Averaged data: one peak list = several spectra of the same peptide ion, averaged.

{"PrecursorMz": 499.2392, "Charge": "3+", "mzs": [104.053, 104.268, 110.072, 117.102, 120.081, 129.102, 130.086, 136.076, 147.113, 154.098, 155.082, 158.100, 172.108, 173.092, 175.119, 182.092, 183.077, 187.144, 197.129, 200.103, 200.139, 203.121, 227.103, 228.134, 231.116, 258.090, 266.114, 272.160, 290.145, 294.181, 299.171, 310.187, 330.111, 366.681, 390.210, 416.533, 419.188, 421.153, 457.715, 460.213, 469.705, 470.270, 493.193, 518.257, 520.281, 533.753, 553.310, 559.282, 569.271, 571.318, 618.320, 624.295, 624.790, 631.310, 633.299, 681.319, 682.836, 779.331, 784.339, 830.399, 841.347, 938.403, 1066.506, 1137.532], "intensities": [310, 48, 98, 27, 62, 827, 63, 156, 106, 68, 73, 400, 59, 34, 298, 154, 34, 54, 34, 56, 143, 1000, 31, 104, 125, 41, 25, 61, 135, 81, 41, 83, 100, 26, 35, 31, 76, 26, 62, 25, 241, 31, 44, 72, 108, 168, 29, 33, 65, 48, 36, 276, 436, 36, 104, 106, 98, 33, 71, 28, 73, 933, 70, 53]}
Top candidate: MVQAKPC(+57.02)YVEDR (prob. 99%)
Modifications: carbamidomethylation on C7
Bonds covered: 11 of 11
Protein: Probable hypoxanthine oxidase XdhD (xdhD, Q46814)
Protein positions: 184-195
Stretches of unproven order: none
Fragment assignments:
y1 +R	175.119
y2 +D	290.145
y3 +E	419.188
y4 +V	518.257
y5 +Y	681.319
y6 +C(+57.02)	841.347
y7 +P	938.403
y7++	469.705
y8 +K	1066.506
y8++	533.753
y9 +A	1137.532
y9++	569.271
y10++ +Q	633.299
y11++ +V	682.836
b2 +MV	231.116
y10-H2O++	624.295
y10-NH3++	624.790
a2	203.121
internal-QA-CO	172.108
internal-QA	200.103
internal-AK	200.139
internal-VQ	228.134
internal-PC(+57.02)	258.090
internal-VQA	299.171
internal-PC(+57.02)Y	421.153
immonium M	104.053
immonium Y	136.076

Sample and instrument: Species of origin: Escherichia coli. Which fragmentation method? HCD.